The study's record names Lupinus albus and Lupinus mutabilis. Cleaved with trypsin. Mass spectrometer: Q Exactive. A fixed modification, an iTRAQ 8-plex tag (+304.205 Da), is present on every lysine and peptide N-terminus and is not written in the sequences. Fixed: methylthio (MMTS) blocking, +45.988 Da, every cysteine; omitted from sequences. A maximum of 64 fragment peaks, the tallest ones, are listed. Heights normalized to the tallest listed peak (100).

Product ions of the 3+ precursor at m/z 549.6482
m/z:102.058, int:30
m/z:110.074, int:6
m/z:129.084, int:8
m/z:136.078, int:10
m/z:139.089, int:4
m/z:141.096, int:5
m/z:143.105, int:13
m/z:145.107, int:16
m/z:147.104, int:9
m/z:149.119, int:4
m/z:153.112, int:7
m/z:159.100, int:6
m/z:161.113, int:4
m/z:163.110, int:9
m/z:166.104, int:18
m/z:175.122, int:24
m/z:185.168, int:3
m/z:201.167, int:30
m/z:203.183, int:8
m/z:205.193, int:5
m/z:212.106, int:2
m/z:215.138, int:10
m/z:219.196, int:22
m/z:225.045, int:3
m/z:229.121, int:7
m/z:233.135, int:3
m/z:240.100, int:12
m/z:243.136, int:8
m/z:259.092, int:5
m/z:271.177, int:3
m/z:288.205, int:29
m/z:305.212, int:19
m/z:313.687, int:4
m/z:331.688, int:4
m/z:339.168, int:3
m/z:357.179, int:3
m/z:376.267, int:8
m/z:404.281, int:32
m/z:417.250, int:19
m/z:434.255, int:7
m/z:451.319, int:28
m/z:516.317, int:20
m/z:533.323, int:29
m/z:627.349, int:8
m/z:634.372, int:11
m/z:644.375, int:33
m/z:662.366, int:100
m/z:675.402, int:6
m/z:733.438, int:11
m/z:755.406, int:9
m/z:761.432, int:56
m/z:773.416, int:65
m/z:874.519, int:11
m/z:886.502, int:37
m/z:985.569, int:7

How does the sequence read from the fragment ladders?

The precursor at m/z 549.6482, charge 3+, has a neutral mass of 1645.923 Da.

Reading from the C-terminal end, the y series starts at water plus a proton (19.018):
y1 175.122: +156.104 = R
y2 288.205: +113.083 = L/I
y3 417.250: +129.045 = E
y4 516.317: +99.067 = V
y5 644.375: +128.058 = Q
y6 773.416: +129.041 = E
y7 886.502: +113.086 = L/I
y8 985.569: +99.067 = V
Last y ion to whole peptide (MH+): 661.36 = a gap of unknown composition

Start at 1.007 (a proton) and follow the b series from the N-terminus:
b1 404.281: +403.274 = V with the terminal +304.21
b2 533.323: +129.042 = E
b3 662.366: +129.043 = E
b4 761.432: +99.066 = V
b5 874.519: +113.087 = L/I

The peptide matched here is VEEVIEQVEIR; its mass is calculated as 1645.919 Da. The steps do not tell L from I, so the letters chosen there are not shown by the ladders.

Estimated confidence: very strong
Peak assignments: 175.122 [y1], 215.138 [int. IE-CO], 229.121 [int. EV], 243.136 [int. IE], 259.092 [int. EE], 271.177 [y2-NH3], 288.205 [y2], 305.212 [whole tag], 313.687 [y5-H2O^2+], 339.168 [int. EQV-H2O], 357.179 [int. EQV], 404.281 [b1], 417.250 [y3], 516.317 [y4], 533.323 [b2], 627.349 [y5-NH3], 634.372 [a3], 644.375 [y5], 662.366 [b3], 733.438 [a4], 755.406 [y6-H2O], 761.432 [b4], 773.416 [y6], 874.519 [b5], 886.502 [y7], 985.569 [y8]